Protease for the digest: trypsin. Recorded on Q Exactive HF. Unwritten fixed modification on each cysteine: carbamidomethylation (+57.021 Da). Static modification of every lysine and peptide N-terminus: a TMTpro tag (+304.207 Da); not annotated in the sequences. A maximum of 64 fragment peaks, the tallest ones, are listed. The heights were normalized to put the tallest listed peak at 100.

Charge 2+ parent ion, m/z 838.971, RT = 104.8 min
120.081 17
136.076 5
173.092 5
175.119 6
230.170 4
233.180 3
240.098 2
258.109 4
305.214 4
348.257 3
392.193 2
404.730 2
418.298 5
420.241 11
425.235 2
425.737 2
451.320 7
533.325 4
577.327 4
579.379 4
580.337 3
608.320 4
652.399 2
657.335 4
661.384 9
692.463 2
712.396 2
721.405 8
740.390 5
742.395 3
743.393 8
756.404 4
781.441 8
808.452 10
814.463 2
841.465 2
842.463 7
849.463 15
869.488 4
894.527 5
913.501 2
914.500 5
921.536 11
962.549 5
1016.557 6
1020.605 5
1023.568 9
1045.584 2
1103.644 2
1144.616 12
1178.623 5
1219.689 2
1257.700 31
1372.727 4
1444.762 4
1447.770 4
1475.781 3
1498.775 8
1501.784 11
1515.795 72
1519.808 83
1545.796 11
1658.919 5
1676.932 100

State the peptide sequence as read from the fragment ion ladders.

Neutral mass 1675.927 Da (precursor m/z 838.971, 2+).

The y series goes from the C-terminus, and its starting value is water plus a proton (19.018):
y1 175.119: +156.101 = R
y? 657.335: +482.216 = residues left unassigned
y? 756.404: +99.069 = V
y? 869.488: +113.084 = L/I
y? 1016.557: +147.069 = F
y? 1144.616: +128.059 = Q
y? 1257.700: +113.084 = L/I
From: last y ion; to: whole peptide (MH+); difference: 419.23 = D with the terminal +304.21

The b ladder begins at 1.007 (a proton) and is read from the N-terminus:
b1 420.241: +419.234 = D with the terminal +304.21
b2 533.325: +113.084 = L/I
b3 661.384: +128.059 = Q
b4 808.452: +147.068 = F
b5 921.536: +113.084 = L/I
b6 1020.605: +99.069 = V

Together the steps give DLQFLV[482.216]R, with each open stretch written as its mass. L = Leu or Ile.

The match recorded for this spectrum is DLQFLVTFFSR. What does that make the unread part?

482.216 = TFFS (calculated 482.217)
Its calculated mass is 1675.926 Da, and the precursor gives 1675.927.

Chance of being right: 0.99
Fragment ions: {"p": 1676.932, "y10": 1257.700, "F immonium": 120.081, "y9": 1144.616, "b5": 921.536, "b1": 420.241, "b4": 808.452, "b3": 661.384, "y1": 175.119, "y8": 1016.557, "b6": 1020.605, "tag ion": 305.214, "y7": 869.488, "y5": 657.335, "b2": 533.325, "y6": 756.404, "b7-H2O": 1103.644, "y3-NH3": 392.193}